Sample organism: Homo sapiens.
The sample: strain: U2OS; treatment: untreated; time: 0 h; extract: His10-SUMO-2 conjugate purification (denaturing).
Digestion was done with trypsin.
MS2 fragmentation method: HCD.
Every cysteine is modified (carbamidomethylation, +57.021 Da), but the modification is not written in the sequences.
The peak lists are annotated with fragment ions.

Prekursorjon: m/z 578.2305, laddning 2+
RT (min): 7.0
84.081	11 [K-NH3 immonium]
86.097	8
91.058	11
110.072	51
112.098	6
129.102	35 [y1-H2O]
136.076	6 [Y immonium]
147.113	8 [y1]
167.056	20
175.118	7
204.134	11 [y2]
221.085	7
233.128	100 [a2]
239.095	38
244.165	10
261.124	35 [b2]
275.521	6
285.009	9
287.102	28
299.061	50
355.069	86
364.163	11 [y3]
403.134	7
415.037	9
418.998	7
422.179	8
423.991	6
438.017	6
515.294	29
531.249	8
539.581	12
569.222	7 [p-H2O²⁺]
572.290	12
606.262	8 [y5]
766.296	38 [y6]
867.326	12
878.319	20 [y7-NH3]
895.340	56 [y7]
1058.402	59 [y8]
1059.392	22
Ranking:
1) PYECNQCGK [tentative, 50%]
2) PYQ(deam)CNQCGK [speculative, 35%]
Precursor neutral mass: 1154.446 Da